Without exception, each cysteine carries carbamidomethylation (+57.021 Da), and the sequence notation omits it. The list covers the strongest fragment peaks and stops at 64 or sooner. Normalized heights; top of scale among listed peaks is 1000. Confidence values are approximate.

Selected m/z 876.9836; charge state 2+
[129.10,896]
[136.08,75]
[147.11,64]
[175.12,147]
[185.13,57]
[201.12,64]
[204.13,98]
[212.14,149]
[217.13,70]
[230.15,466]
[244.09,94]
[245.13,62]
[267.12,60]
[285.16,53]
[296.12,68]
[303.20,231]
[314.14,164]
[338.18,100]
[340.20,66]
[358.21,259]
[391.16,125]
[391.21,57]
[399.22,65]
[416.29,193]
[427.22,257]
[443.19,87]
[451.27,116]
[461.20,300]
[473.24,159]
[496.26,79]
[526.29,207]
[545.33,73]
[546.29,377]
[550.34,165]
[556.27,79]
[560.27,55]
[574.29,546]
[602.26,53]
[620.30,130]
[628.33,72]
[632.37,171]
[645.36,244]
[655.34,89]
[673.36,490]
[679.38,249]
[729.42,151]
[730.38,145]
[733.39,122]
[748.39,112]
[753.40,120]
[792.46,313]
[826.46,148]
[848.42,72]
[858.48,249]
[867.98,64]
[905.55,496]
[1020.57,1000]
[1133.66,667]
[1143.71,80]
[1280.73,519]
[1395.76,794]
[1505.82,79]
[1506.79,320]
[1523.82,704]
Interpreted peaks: 175.12 is y1+ | 338.18 is y2+ | 451.27 is y3+ | 550.34 is y4+ | 679.38 is y5+ | 792.46 is y6+ | 905.55 is y7+ | 1020.57 is y8+ | 1133.66 is y9+ | 1280.73 is y10+ | 1395.76 is y11+ | 1523.82 is y12+ | 826.46 is y13++ | 230.15 is b2+ | 358.21 is b3+ | 473.24 is b4+ | 620.30 is b5+ | 733.39 is b6+ | 848.42 is b7+ | 1506.79 is y12-NH3+ | 753.40 is y12-H2O++ | 212.14 is b2-H2O+ | 340.20 is b3-H2O+ | 867.98 is prec-H2O++ | 244.09 is QD internal | 391.16 is QDF internal | 136.08 is immonium Y
Candidate: TKQDFIDLIEVIYR
Confidence in the match: 99%
Modified residues: none; Chemical formula: C81H129N19O24; Mass error: +3.9 ppm; Cleavages seen: 13 of 13; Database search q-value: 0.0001; Organism: Homo sapiens; Measured neutral mass: 1751.953 Da; Residues the ladder does not order: none

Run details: This sample is of Homo sapiens origin. Recorded for this sample: material: anti-Flag immunoprecipitate from whole-cell lysate; extract: Flag affinity pull-down, SDS-PAGE gel bands. Cleavage enzyme: trypsin. Instrument: Q Exactive HF, HCD.